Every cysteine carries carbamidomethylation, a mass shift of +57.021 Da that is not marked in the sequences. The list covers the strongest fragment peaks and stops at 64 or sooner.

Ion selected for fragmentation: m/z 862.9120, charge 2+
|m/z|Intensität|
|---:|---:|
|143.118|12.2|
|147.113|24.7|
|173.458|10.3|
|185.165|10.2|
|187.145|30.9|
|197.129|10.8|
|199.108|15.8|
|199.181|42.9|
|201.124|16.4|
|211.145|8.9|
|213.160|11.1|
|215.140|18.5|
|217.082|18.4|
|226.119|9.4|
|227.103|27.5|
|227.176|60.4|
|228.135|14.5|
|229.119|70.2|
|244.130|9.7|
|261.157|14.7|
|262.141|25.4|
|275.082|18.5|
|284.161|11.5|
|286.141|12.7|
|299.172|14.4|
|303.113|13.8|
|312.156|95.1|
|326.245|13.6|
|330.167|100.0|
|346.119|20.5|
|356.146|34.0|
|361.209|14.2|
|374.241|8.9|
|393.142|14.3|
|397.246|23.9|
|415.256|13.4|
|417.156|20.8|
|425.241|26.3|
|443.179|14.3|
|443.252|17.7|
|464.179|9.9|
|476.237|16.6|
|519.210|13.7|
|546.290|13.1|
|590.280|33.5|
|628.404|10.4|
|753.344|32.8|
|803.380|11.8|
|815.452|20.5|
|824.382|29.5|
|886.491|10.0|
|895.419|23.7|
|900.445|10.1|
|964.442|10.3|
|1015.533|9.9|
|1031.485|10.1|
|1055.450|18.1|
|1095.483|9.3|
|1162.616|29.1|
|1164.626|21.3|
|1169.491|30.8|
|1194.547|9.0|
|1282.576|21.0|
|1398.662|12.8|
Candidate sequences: {"IDTIINCAAYNDVDK": "99%"}
Molecular formula: C73H117N19O27S
Backbone bonds with an ion: 13 of 14
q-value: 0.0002
Protein match: dTDP-4-dehydrorhamnose reductase (rfbD, D5RFH7)
Neutral mass: 1723.809 Da
Residues the ladder does not order: I1-D2
Marked peaks: [(147.11, "y1"), (187.15, "int. TI-CO"), (197.13, "int. TI-H2O"), (199.18, "int. II-CO"), (201.12, "a2"), (215.14, "int. TI"), (217.08, "int. DT"), (227.18, "int. II"), (228.14, "int. IN"), (229.12, "b2"), (244.13, "y2-H2O"), (262.14, "y2"), (275.08, "int. NC"), (303.11, "int. CAA"), (312.16, "b3-H2O"), (330.17, "b3"), (346.12, "int. NCA"), (361.21, "y3"), (393.14, "int. YND"), (415.26, "a4"), (417.16, "int. NCAA"), (425.24, "b4-H2O"), (443.25, "b4"), (464.18, "int. AYND"), (476.24, "y4"), (590.28, "y5"), (753.34, "y6"), (824.38, "y7"), (895.42, "y8"), (1055.45, "y9"), (1169.49, "y10"), (1282.58, "y11")]

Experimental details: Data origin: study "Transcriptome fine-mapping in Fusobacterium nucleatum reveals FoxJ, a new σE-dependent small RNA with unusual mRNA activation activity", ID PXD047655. Sample species: Fusobacterium nucleatum subsp. nucleatum ATCC 23726. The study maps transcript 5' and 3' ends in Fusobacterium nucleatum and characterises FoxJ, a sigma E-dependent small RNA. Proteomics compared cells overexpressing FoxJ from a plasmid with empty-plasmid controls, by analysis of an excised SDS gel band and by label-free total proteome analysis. Conditions of this sample: strain: ATCC 23726; material: cells; genome: NZ_CP028109.1. The protease used was trypsin. Which instrument and fragmentation? Orbitrap Fusion and HCD.